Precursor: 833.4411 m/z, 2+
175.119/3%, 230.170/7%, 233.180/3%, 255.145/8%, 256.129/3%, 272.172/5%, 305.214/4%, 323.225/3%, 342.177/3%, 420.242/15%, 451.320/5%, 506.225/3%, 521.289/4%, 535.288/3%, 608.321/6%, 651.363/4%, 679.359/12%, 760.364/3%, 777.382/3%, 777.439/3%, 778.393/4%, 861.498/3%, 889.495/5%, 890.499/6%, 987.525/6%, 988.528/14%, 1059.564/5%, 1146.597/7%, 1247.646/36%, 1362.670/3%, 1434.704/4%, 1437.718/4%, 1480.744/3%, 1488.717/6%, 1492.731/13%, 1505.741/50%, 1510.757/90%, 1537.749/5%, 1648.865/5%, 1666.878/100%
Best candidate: [TMTpro]-DTSAPLPASYSPR 99%
Mods: a TMTpro tag on the N-terminus
Theoretical neutral mass: 1664.8694 Da
Share of listed intensity explained: 19%
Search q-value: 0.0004
Species: Python bivittatus
Observed mass: 1664.868 Da
Order not shown by the fragments: P5-L6, P7-S11
Interpreted peaks: {"y1": 175.119, "y2-NH3": 255.145, "y2": 272.172, "tag ion": 305.214, "y3-NH3": 342.177, "b1": 420.242, "b2": 521.289, "b3": 608.321, "a4": 651.363, "b4": 679.359, "y7-NH3": 760.364, "y7": 777.382, "a6": 861.498, "b6": 889.495, "b6 13C": 890.499, "y9": 987.525}

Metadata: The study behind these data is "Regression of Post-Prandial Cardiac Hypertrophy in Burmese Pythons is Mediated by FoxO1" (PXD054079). The sample was taken from Python bivittatus. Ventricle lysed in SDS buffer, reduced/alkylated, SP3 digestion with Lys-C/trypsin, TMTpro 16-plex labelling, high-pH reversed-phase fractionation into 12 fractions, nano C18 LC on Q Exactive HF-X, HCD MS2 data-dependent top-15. The sample: material: heart ventricle tissue; mixed: pooled feeding timepoints (TMT multiplex). Protease used: trypsin. The measurements were made on Q Exactive HF-X. Note that fragments of known charge are reported as if singly charged.